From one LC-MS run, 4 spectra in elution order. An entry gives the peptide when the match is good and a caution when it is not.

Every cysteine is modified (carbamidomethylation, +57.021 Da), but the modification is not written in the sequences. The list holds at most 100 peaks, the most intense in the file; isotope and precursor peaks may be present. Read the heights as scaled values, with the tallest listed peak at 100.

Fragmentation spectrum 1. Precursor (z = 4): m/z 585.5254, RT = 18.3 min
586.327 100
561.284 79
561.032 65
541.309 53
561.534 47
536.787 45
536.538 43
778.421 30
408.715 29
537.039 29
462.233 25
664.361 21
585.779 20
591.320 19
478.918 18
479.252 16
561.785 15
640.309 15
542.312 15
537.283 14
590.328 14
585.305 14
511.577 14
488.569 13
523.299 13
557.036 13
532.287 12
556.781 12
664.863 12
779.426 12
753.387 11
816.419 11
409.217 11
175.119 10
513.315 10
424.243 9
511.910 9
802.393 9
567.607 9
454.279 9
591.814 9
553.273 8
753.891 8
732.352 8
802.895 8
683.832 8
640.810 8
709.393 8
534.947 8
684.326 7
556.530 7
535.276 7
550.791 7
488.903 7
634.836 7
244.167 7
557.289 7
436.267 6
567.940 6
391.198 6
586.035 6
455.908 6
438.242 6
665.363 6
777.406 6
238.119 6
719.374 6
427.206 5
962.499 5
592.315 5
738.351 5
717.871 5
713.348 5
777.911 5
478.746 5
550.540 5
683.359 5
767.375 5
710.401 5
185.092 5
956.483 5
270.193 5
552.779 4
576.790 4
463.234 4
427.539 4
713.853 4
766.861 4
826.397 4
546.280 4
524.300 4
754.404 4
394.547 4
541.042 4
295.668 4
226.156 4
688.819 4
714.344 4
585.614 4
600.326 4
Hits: no reliable match

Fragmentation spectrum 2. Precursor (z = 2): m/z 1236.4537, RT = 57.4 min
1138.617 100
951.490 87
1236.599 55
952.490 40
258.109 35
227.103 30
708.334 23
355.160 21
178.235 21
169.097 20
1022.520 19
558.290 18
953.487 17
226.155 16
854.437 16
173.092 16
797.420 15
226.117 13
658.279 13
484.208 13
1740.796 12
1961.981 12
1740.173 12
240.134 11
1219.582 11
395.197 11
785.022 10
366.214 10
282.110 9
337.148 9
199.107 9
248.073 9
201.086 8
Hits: unknown

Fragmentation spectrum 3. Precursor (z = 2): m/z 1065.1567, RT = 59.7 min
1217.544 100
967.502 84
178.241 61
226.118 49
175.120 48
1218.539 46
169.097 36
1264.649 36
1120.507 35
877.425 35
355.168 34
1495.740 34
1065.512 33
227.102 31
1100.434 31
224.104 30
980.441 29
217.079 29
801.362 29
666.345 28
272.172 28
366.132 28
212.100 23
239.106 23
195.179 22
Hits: unassigned

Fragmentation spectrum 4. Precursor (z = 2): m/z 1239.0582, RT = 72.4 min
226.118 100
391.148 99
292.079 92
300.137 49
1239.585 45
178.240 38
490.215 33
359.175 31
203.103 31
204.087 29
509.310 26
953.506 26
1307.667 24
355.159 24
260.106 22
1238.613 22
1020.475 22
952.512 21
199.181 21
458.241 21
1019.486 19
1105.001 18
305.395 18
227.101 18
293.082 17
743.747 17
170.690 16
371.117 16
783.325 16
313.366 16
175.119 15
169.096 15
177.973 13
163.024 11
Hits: unknown

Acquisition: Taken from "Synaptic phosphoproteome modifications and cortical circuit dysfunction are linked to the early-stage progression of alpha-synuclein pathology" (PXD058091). The sample was sourced from Mus musculus. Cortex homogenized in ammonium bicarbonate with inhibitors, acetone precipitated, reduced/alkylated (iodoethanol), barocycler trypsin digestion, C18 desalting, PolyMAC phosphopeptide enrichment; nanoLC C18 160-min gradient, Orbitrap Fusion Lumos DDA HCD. Recorded for this sample: strain: C57; material: sensorimotor cortex homogenate; treatment: monomeric alpha-synuclein (control); time: 3 months post-injection; extract: phosphopeptide enrichment (PolyMAC). Enzyme: trypsin. The spectra come from Orbitrap Fusion Lumos, and fragmentation was by HCD.